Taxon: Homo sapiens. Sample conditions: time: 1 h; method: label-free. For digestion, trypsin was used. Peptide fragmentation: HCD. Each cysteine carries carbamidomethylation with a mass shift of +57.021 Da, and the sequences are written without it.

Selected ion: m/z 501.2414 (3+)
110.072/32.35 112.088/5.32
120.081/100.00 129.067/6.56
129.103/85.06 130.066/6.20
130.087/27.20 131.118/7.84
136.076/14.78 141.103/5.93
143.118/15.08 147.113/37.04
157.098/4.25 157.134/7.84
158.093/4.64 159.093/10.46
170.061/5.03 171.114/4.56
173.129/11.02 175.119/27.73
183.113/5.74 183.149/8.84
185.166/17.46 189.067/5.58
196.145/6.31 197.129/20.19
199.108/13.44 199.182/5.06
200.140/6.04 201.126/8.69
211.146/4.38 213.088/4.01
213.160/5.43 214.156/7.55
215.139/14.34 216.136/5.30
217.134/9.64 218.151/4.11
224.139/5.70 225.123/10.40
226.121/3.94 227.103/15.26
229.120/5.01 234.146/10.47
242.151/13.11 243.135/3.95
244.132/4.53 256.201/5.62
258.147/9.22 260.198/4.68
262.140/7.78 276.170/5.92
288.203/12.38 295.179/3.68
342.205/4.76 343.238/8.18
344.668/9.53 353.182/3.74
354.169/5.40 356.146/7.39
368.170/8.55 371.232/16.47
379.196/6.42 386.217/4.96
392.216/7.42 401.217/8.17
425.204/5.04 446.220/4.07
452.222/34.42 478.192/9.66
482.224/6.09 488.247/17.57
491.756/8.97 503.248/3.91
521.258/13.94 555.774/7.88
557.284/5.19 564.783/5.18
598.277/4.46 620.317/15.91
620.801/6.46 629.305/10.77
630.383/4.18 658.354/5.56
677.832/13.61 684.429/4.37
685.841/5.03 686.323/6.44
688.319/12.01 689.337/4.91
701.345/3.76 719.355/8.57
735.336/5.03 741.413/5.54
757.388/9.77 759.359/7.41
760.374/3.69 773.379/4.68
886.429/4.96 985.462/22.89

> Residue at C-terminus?
Lysine, i.e. K.

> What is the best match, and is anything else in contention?
FPEELEHVESASK, probability 90%

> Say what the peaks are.
m/z 147.113: y1
m/z 234.146: y2
m/z 392.216: y4
m/z 521.258: y5
m/z 757.388: y7
m/z 379.196: y7^2+
m/z 886.429: y8
m/z 564.783: y10^2+
m/z 629.305: y11^2+
m/z 677.832: y12^2+
m/z 452.222: y12^3+
m/z 129.103: y1-18
m/z 130.087: y1-17
m/z 216.136: y2-18
m/z 503.248: y5-18
m/z 555.774: y10-18^2+
m/z 217.134: a2
m/z 356.146: internal PEE
m/z 598.277: internal PEELE
m/z 735.336: internal PEELEH
m/z 110.072: imm(H)
m/z 120.081: imm(F)
Probably mixed in: IQFKPDDGISPER (3+), giving y1 175.119, b2 242.151, y3 401.217, y4 488.247, y6 658.354, y7 773.379, y9 985.462